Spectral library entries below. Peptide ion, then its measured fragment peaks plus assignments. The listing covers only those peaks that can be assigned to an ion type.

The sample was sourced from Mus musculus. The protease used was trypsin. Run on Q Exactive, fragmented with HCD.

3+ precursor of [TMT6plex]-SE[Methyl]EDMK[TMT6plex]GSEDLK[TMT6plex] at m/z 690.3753
102.06, 47 imm E
230.17, 999 whole tag
289.21, 46 a1
317.20, 137 b1
376.28, 384 y1
432.27, 42 a2
460.26, 69 b2
471.35, 41 y2-H2O
489.36, 490 y2
561.31, 56 a3
589.30, 108 b3
596.82, 40 b6 2+
604.38, 60 y3
683.40, 281 y8 2+
704.33, 393 b4
790.88, 230 b10 2+
802.44, 121 y5-H2O
835.37, 45 b5
877.48, 131 y6
P(correct): 0.85
Other possibilities: [TMT6plex]-SEE[Methyl]DMK[TMT6plex]GSEDLK[TMT6plex], probability 0.05

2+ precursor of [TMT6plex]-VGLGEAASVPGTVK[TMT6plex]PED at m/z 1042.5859
230.17, 999 whole tag
301.24, 93 a1
329.24, 111 b1
386.26, 137 b2
471.35, 59 a3
499.34, 77 b3
556.37, 42 b4
657.41, 43 a5
685.41, 127 b5
712.46, 143 internal-PGTVK[TMT6plex]
717.40, 88 y4
756.45, 132 b6
816.47, 43 y5
827.48, 109 b7
863.02, 41 b14 2+
896.51, 87 b8-H2O
914.52, 99 b8
985.59, 20 a9
995.58, 85 b9-H2O
1013.58, 63 b9
1071.59, 88 y8
P(correct): 0.99